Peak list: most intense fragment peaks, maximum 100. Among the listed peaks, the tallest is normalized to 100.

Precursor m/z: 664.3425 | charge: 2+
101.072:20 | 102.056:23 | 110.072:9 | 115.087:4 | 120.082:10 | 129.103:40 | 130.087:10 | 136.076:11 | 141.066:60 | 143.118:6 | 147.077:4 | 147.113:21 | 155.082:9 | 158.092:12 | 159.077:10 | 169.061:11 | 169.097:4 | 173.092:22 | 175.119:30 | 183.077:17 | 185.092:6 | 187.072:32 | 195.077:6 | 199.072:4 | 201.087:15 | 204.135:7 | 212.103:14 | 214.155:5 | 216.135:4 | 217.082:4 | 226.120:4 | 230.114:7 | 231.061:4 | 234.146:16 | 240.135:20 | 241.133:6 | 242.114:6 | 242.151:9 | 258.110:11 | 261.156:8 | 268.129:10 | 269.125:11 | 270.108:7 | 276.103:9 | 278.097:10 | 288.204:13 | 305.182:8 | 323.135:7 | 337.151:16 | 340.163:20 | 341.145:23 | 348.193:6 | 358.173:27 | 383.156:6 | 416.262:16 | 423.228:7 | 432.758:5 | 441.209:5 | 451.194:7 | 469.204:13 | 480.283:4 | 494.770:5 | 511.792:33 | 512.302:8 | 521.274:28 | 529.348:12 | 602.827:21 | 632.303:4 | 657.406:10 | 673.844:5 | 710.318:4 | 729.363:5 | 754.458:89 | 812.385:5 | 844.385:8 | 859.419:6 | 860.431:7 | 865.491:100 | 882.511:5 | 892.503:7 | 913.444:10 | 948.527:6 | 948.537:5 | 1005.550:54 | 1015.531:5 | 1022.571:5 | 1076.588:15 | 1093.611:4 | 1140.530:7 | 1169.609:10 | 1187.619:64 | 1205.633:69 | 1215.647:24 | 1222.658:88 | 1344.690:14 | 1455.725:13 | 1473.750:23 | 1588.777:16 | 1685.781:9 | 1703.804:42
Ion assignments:
175.119  y1
288.204  y2
416.262  y3
529.348  y4
657.406  y5
754.458  y6
882.511  y7
187.072  b1
258.110  b2
158.092  y1-NH3
865.491  y7-NH3
159.077  a1
230.114  a2
101.072  imm. Q
102.056  imm. E
Peptide: (+57.02)-EAGMQPQLQIR
Assignment confidence: tentative
Other candidates: EAGM(+57.02)QPQLQIR, doubtful
The site of the modification is ambiguous.
Observed mass: 1326.670 Da

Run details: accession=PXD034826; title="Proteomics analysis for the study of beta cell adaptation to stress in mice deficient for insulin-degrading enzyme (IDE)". The sample is from Mus musculus. Experimental condition: strain: NOD; material: pancreatic islets. The digest was prepared with trypsin. Data acquired on timsTOF. Note that fragments of known charge are reported as if singly charged.